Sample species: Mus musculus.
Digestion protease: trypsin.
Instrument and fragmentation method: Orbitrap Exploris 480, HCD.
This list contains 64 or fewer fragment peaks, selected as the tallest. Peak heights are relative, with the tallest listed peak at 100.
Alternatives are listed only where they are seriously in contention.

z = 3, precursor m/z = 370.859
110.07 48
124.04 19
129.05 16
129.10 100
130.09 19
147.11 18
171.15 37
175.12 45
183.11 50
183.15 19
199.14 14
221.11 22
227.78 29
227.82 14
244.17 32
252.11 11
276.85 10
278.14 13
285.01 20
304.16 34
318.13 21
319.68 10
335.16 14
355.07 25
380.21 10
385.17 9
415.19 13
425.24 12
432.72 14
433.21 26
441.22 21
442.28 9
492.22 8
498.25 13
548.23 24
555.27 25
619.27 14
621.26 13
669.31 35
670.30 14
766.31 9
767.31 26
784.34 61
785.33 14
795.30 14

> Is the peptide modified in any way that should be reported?
The answer is no.

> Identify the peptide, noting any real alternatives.
KVVDNGGHER (confidence 99%)

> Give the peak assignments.
ion	m/z
imm. H	110.07
y1	175.12
y3^2	221.11
int. GGH	252.11
y5^2	278.14
y2	304.16
y6^2	335.16
b4-NH3	425.24
y8-H2O^2	433.21
y3	441.22
y4	498.25
y5	555.27
y6	669.31
y7-NH3	767.31
y7	784.34

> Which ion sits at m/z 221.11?
m/z 221.11 is assigned as y3^2, that is, the last 3 residues (HER), charge 2+.

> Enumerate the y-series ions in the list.
y1, y2, y3, y4, y5, y6 and y7.

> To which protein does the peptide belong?
Transcriptional regulator ATRX (Atrx, Q61687), residues 837 to 846.

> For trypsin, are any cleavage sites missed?
1, located after K1.